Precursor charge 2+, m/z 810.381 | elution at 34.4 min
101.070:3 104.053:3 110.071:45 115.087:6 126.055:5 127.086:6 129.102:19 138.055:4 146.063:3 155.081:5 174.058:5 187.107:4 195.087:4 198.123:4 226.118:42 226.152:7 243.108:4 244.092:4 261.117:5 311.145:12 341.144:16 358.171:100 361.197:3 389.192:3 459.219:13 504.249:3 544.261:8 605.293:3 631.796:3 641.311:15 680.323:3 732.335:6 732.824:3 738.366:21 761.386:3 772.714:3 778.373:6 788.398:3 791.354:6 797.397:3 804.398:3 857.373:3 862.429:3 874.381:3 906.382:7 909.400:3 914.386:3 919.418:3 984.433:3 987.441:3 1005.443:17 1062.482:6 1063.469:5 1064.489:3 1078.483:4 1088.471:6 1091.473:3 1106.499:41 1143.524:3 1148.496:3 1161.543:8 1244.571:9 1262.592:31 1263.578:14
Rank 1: GVPKDYTGEDVTPQN, 0.90
Mods: none | Elemental formula: C69H106N18O27 | Calculated monoisotopic mass: 1618.7475 Da | Bond coverage: 6 of 14 | Source protein: Legumain (LGMN, Q99538) | Protein's organism: Homo sapiens | Stretches of unproven order: G1-V2, P3-T7, G8-D10, Q14-N15
Fragment assignments:
358.171 y3
1262.592 b12
129.102 a2
341.144 y3-NH3
459.219 y4
1244.571 b12-H2O
1161.543 b11
226.152 a3
732.335 y13^2
1062.482 b10
261.117 y2
244.092 y2-NH3
243.108 y2-H2O
1143.524 b11-H2O
761.386 b7
631.796 b12^2
680.323 b13^2
101.070 imm. Q
605.293 int(PKDYT)

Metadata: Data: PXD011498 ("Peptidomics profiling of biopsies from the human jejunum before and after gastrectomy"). Sample organism: Homo sapiens. The sample: material: jejunum biopsy tissue; extract: peptides, guanidine HCl homogenate, acetonitrile precipitation, HLB solid phase extraction, reduced and alkylated. Protease treatment was omitted before the peptides were measured. Instrument of acquisition: Q Exactive.